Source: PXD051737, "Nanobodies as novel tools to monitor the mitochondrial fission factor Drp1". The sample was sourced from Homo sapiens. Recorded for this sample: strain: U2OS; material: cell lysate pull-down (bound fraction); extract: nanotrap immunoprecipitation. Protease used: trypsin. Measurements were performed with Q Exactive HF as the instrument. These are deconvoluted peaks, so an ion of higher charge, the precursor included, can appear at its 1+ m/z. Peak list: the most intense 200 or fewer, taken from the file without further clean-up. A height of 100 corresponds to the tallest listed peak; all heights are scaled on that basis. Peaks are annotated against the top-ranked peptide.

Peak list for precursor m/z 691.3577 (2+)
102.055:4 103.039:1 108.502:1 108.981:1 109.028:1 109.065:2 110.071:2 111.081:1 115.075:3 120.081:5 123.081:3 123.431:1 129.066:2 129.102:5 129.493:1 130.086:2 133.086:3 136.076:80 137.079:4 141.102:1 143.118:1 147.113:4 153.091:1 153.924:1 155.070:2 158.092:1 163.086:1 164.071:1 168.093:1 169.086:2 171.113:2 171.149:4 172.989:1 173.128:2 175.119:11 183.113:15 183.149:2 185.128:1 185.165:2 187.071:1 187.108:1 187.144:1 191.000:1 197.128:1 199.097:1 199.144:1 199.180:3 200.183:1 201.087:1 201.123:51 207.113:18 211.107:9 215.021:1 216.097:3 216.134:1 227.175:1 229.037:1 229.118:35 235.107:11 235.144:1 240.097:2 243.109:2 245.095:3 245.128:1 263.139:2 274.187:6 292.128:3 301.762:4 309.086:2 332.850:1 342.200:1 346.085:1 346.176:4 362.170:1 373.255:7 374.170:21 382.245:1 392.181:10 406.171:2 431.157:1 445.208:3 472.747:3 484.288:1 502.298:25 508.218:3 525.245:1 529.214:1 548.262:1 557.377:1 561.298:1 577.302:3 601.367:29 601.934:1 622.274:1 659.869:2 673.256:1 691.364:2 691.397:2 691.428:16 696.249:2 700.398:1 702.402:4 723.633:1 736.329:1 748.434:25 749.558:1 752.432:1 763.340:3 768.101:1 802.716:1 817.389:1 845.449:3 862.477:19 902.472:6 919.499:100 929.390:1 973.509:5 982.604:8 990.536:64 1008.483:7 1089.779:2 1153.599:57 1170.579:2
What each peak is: y8 919.499 | imm(Y) 136.076 | y9 990.536 | y10 1153.599 | a2 201.123 | b2 229.118 | y5 601.367 | y6 748.434 | y4 502.298 | b3-H2O 374.170 | y7 862.477 | YA-CO internal 207.113 | y1 175.119 | YA internal 235.107 | b3 392.181 | b2-H2O 211.107 | y3 373.255 | y2 274.187 | y8-NH3 902.472 | y9-NH3 973.509 | imm(F) 120.081 | a1 102.055 | imm(Y) isotope 137.079 | VV-CO internal 171.149 | y10++ 577.302 | y7-NH3 845.449 | b7-H2O 763.340 | b4-H2O 445.208 | YAG internal 292.128 | VY internal 263.139 | YAGN internal 406.171 | AGN internal 243.109 | AG internal 129.066 | VY-CO internal 235.144 | y4-H2O 484.288 | y1-NH3 158.092 | VV internal 199.144
Likeliest peptide: EVYAGNFVEVVR (prob. 99%)
Chemical formula: C63H96N16O19
Calculated monoisotopic mass: 1380.7038 Da
Precursor mass error: -2.1 ppm
Bonds covered: 10 of 11
Species: Homo sapiens
Residues the ladder does not order: E1-V2